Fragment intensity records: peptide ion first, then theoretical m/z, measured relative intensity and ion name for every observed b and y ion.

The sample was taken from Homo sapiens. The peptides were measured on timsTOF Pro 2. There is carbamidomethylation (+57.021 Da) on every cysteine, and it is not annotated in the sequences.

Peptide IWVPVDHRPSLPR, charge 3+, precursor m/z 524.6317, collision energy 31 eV
272.172 7 y2
300.171 22 b2
431.754 22 y7^2+
489.267 18 y8^2+
538.802 23 y9^2+
569.341 18 y5
587.328 100 y10^2+
636.862 38 y11^2+
729.902 48 y12^2+
1173.649 24 y10

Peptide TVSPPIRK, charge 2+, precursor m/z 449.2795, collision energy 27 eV
201.123 100 b2
303.214 56 y2
513.351 52 y4
610.404 79 y5
697.436 85 y6
796.504 23 y7

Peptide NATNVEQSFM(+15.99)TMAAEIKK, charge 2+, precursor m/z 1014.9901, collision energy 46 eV
500.246 100 b5
517.334 52 y4
757.348 45 b7
1038.532 52 y9
1272.633 41 y11
1529.734 47 y13

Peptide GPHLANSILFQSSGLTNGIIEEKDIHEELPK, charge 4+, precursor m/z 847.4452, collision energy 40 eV
395.714 73 b8^2+
476.262 46 b5
589.819 73 b11^2+
590.305 42 b6
619.325 61 y10^2+
633.336 56 b12^2+
677.337 71 b7
752.394 39 y6
790.421 100 b8
796.930 64 y13^2+
825.441 37 y14^2+
865.478 35 y7
903.505 79 b9
932.986 54 y16^2+
980.505 36 y8
989.528 35 y17^2+
1018.039 68 y18^2+
1050.573 5 b10
1061.555 60 y19^2+
1105.071 65 y20^2+
1108.600 11 y9
1169.100 59 y21^2+
1178.632 33 b11
1242.635 56 y22^2+
1479.769 38 y12

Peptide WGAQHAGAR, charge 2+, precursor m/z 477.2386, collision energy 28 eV
303.178 69 y3
315.145 100 b3
580.263 65 b5
639.332 97 y6
767.391 96 y8
779.358 35 b8

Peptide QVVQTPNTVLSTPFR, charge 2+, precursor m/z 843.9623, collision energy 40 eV
228.134 55 b2
327.203 35 b3
419.240 78 y3
455.261 52 b4
520.288 80 y4
556.309 76 b5
607.320 59 y5
720.404 55 y6
819.472 53 y7
868.452 45 b8
920.520 51 y8
1080.605 49 b10
1131.616 100 y10
1232.663 97 y11
1268.684 30 b12
1360.722 26 y12
1459.790 20 y13

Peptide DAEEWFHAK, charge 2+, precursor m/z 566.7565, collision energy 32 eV
218.150 8 y2
316.114 19 b3
355.209 35 y3
445.157 26 b4
502.277 56 y4
631.236 21 b5
688.357 99 y5
778.304 21 b6
817.399 100 y6
915.363 9 b7
946.442 48 y7
986.400 17 b8
1017.479 5 y8

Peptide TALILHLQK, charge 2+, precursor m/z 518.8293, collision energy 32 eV
275.171 49 y2
286.176 55 b3
388.255 44 y3
399.260 41 b4
525.314 61 y4
638.398 100 y5
649.403 53 b6
751.482 53 y6
864.567 36 y7
890.546 67 b8
935.604 34 y8